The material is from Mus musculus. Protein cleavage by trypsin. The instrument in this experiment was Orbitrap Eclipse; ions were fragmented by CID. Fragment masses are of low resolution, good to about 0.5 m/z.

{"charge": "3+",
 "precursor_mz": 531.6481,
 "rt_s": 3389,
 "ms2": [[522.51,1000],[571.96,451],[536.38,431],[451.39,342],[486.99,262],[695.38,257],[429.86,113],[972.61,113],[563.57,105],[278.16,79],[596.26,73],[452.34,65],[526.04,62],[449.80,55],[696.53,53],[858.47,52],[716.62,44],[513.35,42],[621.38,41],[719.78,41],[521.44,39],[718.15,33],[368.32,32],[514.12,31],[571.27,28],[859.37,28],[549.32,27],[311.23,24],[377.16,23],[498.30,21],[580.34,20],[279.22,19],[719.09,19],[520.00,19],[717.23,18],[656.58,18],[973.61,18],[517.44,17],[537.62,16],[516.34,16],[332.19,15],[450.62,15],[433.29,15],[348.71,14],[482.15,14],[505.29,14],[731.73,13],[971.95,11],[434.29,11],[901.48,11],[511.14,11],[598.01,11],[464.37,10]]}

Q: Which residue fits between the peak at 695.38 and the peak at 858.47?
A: The spacing of 163.09 matches tyrosine (Y), whose residue mass is 163.06.

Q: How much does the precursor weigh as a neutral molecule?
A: Neutral mass: 1591.922 Da; formula: (m/z − 1.00728) × 3.

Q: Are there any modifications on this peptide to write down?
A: Yes, a TMTpro tag on the N-terminus and a TMTpro tag on K8.

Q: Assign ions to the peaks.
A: 451.39 y1+; 522.51 y2+; 621.38 y3+; 311.23 y3++; 368.32 y4++; 449.80 y5++; 596.26 b2+; 695.38 b3+; 858.47 b4+; 429.86 b4++; 972.61 b5+; 486.99 b5++; 536.38 b6++; 571.96 b7++; 452.34 y1+ iso1; 696.53 b3+ iso1; 859.37 b4+ iso1; 973.61 b5+ iso1

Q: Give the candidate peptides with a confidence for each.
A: [TMTpro]-QYVYNVAK[TMTpro]
Confidence: very high